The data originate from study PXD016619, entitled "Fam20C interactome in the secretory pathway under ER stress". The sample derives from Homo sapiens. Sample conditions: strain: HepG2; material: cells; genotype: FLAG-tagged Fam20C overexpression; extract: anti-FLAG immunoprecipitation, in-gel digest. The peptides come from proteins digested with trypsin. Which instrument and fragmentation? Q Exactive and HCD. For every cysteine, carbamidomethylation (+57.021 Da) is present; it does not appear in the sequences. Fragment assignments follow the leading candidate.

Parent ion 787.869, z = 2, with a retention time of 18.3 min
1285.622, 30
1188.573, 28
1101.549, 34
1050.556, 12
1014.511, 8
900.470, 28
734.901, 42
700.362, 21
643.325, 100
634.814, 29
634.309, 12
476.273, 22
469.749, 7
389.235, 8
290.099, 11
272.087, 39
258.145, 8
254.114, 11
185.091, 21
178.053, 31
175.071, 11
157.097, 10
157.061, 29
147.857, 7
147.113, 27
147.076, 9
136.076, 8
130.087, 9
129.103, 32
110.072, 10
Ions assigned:
y1 +K 147.113
y3 +LE 389.235
y4 +S 476.273
y6 +SH 700.362
y8 +LS 900.470
y9 +N 1014.511
y10 +S 1101.549
y11 +S 1188.573
y12 +P 1285.622
y12^2 643.325
b2 +SS 175.071
b3 +D 290.099
y1-H2O 129.103
y1-NH3 130.087
y2-H2O 258.145
y12-H2O^2 634.309
y12-NH3^2 634.814
b2-H2O 157.061
b3-H2O 272.087
a2 147.076
PS-CO internal 157.097
PS internal 185.091
immonium H 110.072
Peptide matches:
1) SSDPSSNLSSHSLEK - secure, 99%
Formula: C63H103N19O28
Monoisotopic mass: 1573.7220 Da
Explained intensity: 82%
Bonds covered: 10 of 14
Source protein: Extracellular serine/threonine protein kinase FAM20C (FAM20C, Q8IXL6)
Protein positions: 95-109
Species: Homo sapiens
Observed mass: 1573.723 Da
Residues the ladder does not order: L8-S9, S10-H11, L13-E14